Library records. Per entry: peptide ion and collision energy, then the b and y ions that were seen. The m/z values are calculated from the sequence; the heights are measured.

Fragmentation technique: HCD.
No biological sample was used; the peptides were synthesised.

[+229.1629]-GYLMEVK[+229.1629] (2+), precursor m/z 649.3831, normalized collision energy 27
> (287.192, 34.0%) [b1]
> (376.276, 100.0%) [y1]
> (450.255, 77.0%) [b2]
> (475.344, 100.0%) [y2]
> (563.339, 73.0%) [b3]
> (604.387, 63.0%) [y3]
> (694.380, 50.0%) [b4]
> (735.427, 74.0%) [y4]
> (823.422, 81.0%) [b5]
> (848.511, 46.0%) [y5]
> (922.491, 36.0%) [b6]
> (1011.575, 13.0%) [y6]

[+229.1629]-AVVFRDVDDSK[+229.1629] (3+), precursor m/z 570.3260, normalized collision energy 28
> (301.207, 5.0%) [b1]
> (376.276, 5.0%) [y1]
> (400.276, 4.0%) [b2]
> (401.760, 10.0%) [b5^2]
> (459.274, 13.0%) [b6^2]
> (463.308, 49.0%) [y2]
> (499.344, 9.0%) [b3]
> (508.808, 3.0%) [b7^2]
> (566.322, 100.0%) [b8^2]
> (578.335, 44.0%) [y3]
> (605.817, 2.0%) [y8^2]
> (623.835, 84.0%) [b9^2]
> (646.413, 5.0%) [b4]
> (655.351, 5.0%) [y9^2]
> (667.351, 2.0%) [b10^2]
> (693.362, 13.0%) [y4]
> (704.885, 9.0%) [y10^2]
> (792.430, 6.0%) [y5]
> (907.457, 5.0%) [y6]

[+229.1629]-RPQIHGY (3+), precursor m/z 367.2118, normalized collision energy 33
> (182.081, 100.0%) [y1]
> (193.639, 6.0%) [b1^2]
> (239.103, 44.0%) [y2]
> (242.166, 2.0%) [b2^2]
> (306.195, 57.0%) [b3^2]
> (362.737, 78.0%) [b4^2]
> (376.162, 10.0%) [y3]
> (386.271, 9.0%) [b1]
> (431.266, 74.0%) [b5^2]
> (459.777, 48.0%) [b6^2]
> (483.324, 7.0%) [b2]
> (489.246, 2.0%) [y4]
> (611.383, 15.0%) [b3]
> (724.467, 19.0%) [b4]

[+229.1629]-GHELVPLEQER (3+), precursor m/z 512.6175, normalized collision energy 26
> (175.119, 2.0%) [y1]
> (212.629, 1.0%) [b2^2]
> (277.150, 32.0%) [b3^2]
> (333.692, 82.0%) [b4^2]
> (383.226, 24.0%) [b5^2]
> (386.203, 66.0%) [y6^2]
> (424.251, 6.0%) [b2]
> (431.753, 2.0%) [b6^2]
> (432.220, 3.0%) [y3]
> (435.738, 4.0%) [y7^2]
> (553.293, 19.0%) [b3]
> (561.263, 11.0%) [y4]
> (666.377, 27.0%) [b4]
> (674.347, 10.0%) [y5]
> (765.446, 27.0%) [b5]
> (771.400, 100.0%) [y6]
> (870.468, 6.0%) [y7]
> (983.552, 1.0%) [y8]

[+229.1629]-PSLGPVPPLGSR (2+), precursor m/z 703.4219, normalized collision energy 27
> (175.119, 24.0%) [y1]
> (319.172, 8.0%) [y3]
> (414.255, 33.0%) [b2]
> (527.339, 66.0%) [b3]
> (529.309, 5.0%) [y5]
> (584.361, 47.0%) [b4]
> (626.362, 61.0%) [y6]
> (681.413, 7.0%) [b5]
> (780.482, 100.0%) [b6]
> (822.483, 34.0%) [y8]
> (879.505, 63.0%) [y9]
> (992.589, 11.0%) [y10]
> (1079.621, 8.0%) [y11]
> (1087.671, 6.0%) [b9]
> (1144.693, 3.0%) [b10]
> (1231.725, 8.0%) [b11]

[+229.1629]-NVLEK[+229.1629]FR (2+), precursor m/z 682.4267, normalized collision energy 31
> (175.119, 99.0%) [y1]
> (322.187, 17.0%) [y2]
> (344.213, 100.0%) [b1]
> (443.282, 82.0%) [b2]
> (461.290, 6.0%) [y5^2]
> (510.824, 14.0%) [y6^2]
> (521.837, 18.0%) [b5^2]
> (556.366, 37.0%) [b3]
> (595.371, 48.0%) [b6^2]
> (679.445, 95.0%) [y3]
> (685.408, 88.0%) [b4]
> (808.488, 43.0%) [y4]
> (921.572, 92.0%) [y5]
> (1020.640, 73.0%) [y6]
> (1042.666, 28.0%) [b5]
> (1189.734, 96.0%) [b6]

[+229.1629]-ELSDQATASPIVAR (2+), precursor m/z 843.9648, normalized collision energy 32
> (175.119, 41.0%) [y1]
> (246.156, 9.0%) [y2]
> (345.224, 7.0%) [y3]
> (359.213, 69.0%) [b1]
> (458.309, 2.0%) [y4]
> (472.297, 36.0%) [b2]
> (555.361, 20.0%) [y5]
> (559.329, 18.0%) [b3]
> (642.393, 14.0%) [y6]
> (674.356, 100.0%) [b4]
> (713.430, 13.0%) [y7]
> (802.414, 25.0%) [b5]
> (814.478, 23.0%) [y8]
> (873.452, 26.0%) [b6]
> (885.515, 23.0%) [y9]
> (974.499, 15.0%) [b7]
> (1013.574, 85.0%) [y10]
> (1045.536, 20.0%) [b8]
> (1128.601, 18.0%) [y11]
> (1132.568, 39.0%) [b9]
> (1215.633, 42.0%) [y12]
> (1229.621, 1.0%) [b10]
> (1328.717, 38.0%) [y13]
> (1342.705, 9.0%) [b11]
> (1441.774, 6.0%) [b12]
> (1512.811, 11.0%) [b13]

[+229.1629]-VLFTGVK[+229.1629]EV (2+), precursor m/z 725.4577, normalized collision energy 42
> (329.239, 100.0%) [b1]
> (442.323, 60.0%) [b2]
> (589.391, 29.0%) [b3]
> (602.397, 7.0%) [b7^2]
> (604.387, 32.0%) [y3]
> (666.918, 6.0%) [b8^2]
> (690.439, 15.0%) [b4]
> (703.455, 10.0%) [y4]
> (747.460, 22.0%) [b5]
> (760.477, 22.0%) [y5]
> (846.529, 12.0%) [b6]
> (861.524, 19.0%) [y6]
> (1008.593, 14.0%) [y7]
> (1121.677, 15.0%) [y8]

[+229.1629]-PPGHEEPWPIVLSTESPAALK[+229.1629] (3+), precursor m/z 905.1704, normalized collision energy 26
> (364.747, 7.7%) [y5^2]
> (376.276, 23.1%) [y1]
> (489.360, 15.4%) [y2]
> (560.397, 7.7%) [y3]
> (580.290, 30.8%) [b8^2]
> (628.817, 23.1%) [b9^2]
> (631.434, 7.7%) [y4]
> (685.359, 61.5%) [b10^2]
> (728.487, 76.9%) [y5]
> (734.893, 100.0%) [b11^2]
> (777.969, 7.7%) [y13^2]
> (791.435, 53.9%) [b12^2]
> (815.519, 46.1%) [y6]
> (834.951, 15.4%) [b13^2]
> (876.441, 30.8%) [b6]
> (944.561, 23.1%) [y7]
> (949.996, 15.4%) [b15^2]
> (993.512, 23.1%) [b16^2]
> (1045.609, 15.4%) [y8]
> (1132.641, 23.1%) [y9]
> (1159.573, 23.1%) [b8]
> (1245.725, 7.7%) [y10]

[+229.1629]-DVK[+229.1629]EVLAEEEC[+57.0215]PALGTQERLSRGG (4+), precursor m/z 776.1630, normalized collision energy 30
> (323.193, 30.1%) [y6^2]
> (345.197, 38.4%) [b1]
> (376.194, 6.8%) [y4]
> (401.265, 11.0%) [b3^2]
> (444.266, 8.2%) [b2]
> (465.787, 71.2%) [b4^2]
> (489.278, 8.2%) [y5]
> (515.321, 100.0%) [b5^2]
> (530.778, 8.2%) [y10^2]
> (571.863, 83.5%) [b6^2]
> (607.381, 53.4%) [b7^2]
> (622.839, 5.5%) [y12^2]
> (671.365, 42.5%) [y13^2]
> (671.903, 84.9%) [b8^2]
> (736.424, 69.9%) [b9^2]
> (751.381, 42.5%) [y14^2]
> (800.945, 91.8%) [b10^2]
> (815.902, 38.4%) [y15^2]
> (880.423, 37.0%) [y16^2]
> (880.961, 52.1%) [b11^2]
> (886.795, 9.6%) [y22^3]
> (919.818, 21.9%) [y23^3]
> (944.945, 28.8%) [y17^2]
> (965.006, 16.4%) [b13^2]
> (980.463, 46.6%) [y18^2]
> (1037.005, 42.5%) [y19^2]
> (1086.539, 16.4%) [y20^2]

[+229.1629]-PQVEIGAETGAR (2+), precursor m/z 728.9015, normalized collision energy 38
> (175.119, 86.0%) [y1]
> (246.156, 6.0%) [y2]
> (303.178, 14.0%) [y3]
> (327.223, 3.0%) [b1]
> (404.225, 100.0%) [y4]
> (455.282, 71.0%) [b2]
> (533.268, 6.0%) [y5]
> (554.350, 41.0%) [b3]
> (604.305, 6.0%) [y6]
> (661.326, 30.0%) [y7]
> (683.393, 87.0%) [b4]
> (774.410, 50.0%) [y8]
> (796.477, 31.0%) [b5]
> (853.498, 33.0%) [b6]
> (903.453, 30.0%) [y9]
> (924.535, 29.0%) [b7]
> (1002.521, 22.0%) [y10]
> (1053.578, 27.0%) [b8]
> (1130.580, 9.0%) [y11]
> (1154.625, 4.0%) [b9]
> (1211.647, 6.0%) [b10]
> (1282.684, 16.0%) [b11]

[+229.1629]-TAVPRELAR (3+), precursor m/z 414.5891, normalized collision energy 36
> (175.119, 49.0%) [y1]
> (246.156, 7.0%) [y2]
> (331.218, 20.0%) [b1]
> (359.240, 16.0%) [y3]
> (377.742, 11.0%) [b5^2]
> (402.255, 100.0%) [b2]
> (420.756, 4.0%) [y7^2]
> (442.264, 18.0%) [b6^2]
> (456.275, 15.0%) [y8^2]
> (488.283, 26.0%) [y4]
> (498.806, 16.0%) [b7^2]
> (501.323, 44.0%) [b3]
> (534.324, 15.0%) [b8^2]
> (741.437, 5.0%) [y6]
> (840.505, 1.0%) [y7]
> (883.520, 3.0%) [b6]
> (911.542, 4.0%) [y8]

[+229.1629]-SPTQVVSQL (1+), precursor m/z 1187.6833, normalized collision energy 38
> (317.202, 59.0%) [b1]
> (347.193, 2.0%) [y3]
> (414.255, 2.0%) [b2]
> (515.303, 22.0%) [b3]
> (643.361, 100.0%) [b4]
> (742.430, 59.0%) [b5]
> (841.498, 22.0%) [b6]
> (928.530, 10.0%) [b7]
> (1056.589, 3.0%) [b8]